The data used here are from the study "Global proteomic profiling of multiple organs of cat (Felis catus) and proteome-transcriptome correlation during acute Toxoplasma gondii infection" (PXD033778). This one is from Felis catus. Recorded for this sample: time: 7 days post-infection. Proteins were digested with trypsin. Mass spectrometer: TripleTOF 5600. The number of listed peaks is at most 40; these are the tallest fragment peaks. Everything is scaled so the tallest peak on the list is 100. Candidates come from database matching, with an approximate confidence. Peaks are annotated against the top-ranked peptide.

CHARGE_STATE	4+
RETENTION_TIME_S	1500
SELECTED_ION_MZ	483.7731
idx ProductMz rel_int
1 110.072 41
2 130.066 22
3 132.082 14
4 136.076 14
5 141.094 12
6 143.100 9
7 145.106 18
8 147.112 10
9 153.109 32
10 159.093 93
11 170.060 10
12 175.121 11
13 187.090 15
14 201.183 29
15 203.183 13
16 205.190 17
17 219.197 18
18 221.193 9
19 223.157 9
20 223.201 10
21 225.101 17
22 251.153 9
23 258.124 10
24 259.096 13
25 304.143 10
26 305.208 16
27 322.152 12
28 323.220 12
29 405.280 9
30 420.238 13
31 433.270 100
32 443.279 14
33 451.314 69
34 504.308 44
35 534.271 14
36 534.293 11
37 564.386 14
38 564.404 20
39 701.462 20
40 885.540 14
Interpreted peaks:
- 451.314: y1+
- 564.404: y2+
- 701.462: y3+
- 885.540: y5+
- 443.279: y5++
- 433.270: b1+
- 504.308: b2+
- 405.280: a1+
- 258.124: int AW
- 322.152: int PSH
- 110.072: immonium H
- 159.093: immonium W
Possible identities: {"[iTRAQ8plex]-QAWEEVPSHIK[iTRAQ8plex]": 0.99}
Elemental formula: C74[13C]14H138N22[15N]2O24; Mass error: -4.8 ppm; Bond coverage: 6 of 10; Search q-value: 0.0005; Source protein: Hydroxysteroid 17-beta dehydrogenase 6 (HSD17B6, A0ABI7X751); Protein's organism: Felis catus; Residues whose order the peaks leave open: W3-V6, P7-S8